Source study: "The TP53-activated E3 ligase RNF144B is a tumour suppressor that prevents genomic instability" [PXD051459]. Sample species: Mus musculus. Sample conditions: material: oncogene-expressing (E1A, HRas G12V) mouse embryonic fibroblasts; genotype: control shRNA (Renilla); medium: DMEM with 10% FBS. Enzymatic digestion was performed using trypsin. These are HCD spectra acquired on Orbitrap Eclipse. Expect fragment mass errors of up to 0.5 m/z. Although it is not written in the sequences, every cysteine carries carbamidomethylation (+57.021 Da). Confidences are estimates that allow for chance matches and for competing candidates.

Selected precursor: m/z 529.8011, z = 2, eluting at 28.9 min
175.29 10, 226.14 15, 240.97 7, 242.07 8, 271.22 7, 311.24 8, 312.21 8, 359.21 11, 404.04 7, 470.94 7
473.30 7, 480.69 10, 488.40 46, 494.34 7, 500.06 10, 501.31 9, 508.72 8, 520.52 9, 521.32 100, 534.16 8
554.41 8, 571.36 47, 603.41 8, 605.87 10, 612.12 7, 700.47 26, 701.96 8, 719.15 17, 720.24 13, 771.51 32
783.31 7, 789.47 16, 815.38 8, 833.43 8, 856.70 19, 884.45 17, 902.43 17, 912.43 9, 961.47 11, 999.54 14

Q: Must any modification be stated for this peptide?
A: Negative.

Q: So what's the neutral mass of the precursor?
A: Evaluating 2 × (m/z − 1.00728) gives 1057.588 Da.

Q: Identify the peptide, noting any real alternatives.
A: RISVDEALR (confidence 99%)

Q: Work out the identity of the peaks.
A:
175.29	y1
359.21	y3
488.40	y4
603.41	y5
789.47	y7
902.43	y8
571.36	b5
700.47	b6
771.51	b7
271.22	y2-NH3
554.41	b5-NH3

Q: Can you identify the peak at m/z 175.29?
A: The ion y1 accounts for m/z 175.29: the last residue (R), charge 1+.